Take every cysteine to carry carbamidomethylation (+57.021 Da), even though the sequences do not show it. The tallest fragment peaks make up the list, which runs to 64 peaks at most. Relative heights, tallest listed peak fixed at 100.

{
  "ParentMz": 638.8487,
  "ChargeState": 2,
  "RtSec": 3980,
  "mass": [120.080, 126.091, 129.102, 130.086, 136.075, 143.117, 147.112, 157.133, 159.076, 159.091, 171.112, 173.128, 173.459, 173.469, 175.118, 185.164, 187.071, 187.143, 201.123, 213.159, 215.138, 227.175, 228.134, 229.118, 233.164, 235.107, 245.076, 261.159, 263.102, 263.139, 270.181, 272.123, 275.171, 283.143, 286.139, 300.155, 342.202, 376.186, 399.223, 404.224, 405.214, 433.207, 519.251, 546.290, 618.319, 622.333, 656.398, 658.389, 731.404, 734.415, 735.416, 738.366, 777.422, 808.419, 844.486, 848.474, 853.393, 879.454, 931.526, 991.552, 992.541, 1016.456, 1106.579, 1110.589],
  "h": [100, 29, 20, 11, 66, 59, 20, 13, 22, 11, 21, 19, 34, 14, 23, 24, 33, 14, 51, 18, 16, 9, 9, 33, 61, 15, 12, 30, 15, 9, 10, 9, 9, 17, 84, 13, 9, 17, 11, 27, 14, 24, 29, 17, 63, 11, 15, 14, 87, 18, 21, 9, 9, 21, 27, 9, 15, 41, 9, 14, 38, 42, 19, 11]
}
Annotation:
- imm(F), 120.08
- a2, 143.12
- b2, 171.11
- y1, 175.12
- b3, 286.14
- internal IDF, 376.19
- y4, 404.22
- a4, 405.21
- b4, 433.21
- y5, 519.25
- b5, 546.29
- y6, 618.32
- y7, 731.40
- y8, 844.49
- y9, 991.55
- y10, 1106.58
Best match: GIDFLLVDTAGR
Posterior probability: 99%
Runners-up: none
Molecular formula: C57H93N15O18; Calculated mass: 1275.6823 Da; Mass error: +0.4 ppm; Bond coverage: 8 of 11; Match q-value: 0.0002; Observed mass: 1275.683 Da; Stretches of unproven order: G1-I2, T9-G11

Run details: Cecal microbial cells incubated anaerobically at 37 °C in 10-fold diluted Gifu medium with 4 g/l inulin or U-13C-inulin; proteins trypsin-digested; label-free DDA LC-MS/MS on Orbitrap Fusion. Proteins were cut into peptides with trypsin. Acquisition details: instrument Orbitrap Fusion, fragmentation HCD.